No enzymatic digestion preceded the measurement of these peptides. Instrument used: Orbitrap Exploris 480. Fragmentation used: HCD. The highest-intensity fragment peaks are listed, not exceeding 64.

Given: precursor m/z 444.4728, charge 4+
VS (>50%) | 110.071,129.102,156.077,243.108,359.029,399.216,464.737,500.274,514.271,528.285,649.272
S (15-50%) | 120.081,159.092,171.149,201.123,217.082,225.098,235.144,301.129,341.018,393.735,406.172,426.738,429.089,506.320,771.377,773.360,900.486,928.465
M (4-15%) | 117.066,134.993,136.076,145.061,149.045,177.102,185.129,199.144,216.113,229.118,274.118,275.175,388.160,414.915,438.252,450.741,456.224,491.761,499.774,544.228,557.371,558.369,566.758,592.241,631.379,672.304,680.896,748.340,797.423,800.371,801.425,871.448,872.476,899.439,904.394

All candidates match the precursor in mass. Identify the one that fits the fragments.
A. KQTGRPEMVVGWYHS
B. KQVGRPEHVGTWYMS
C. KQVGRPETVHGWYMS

Answer: A (KQTGRPEMVVGWYHS).

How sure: 99%
Peak assignments: 110.071 = imm. H, 120.081 = b2-H2O^2+, 136.076 = imm. Y, 159.092 = imm. W, 225.098 = y2-H2O, 243.108 = y2, 388.160 = y3-H2O, 399.216 = b7^2+, 406.172 = y3, 456.224 = b8-NH3^2+, 464.737 = b8^2+, 514.271 = b9^2+, 544.228 = internal-GWYH, 649.272 = y5, 748.340 = y6, 797.423 = b7, 928.465 = b8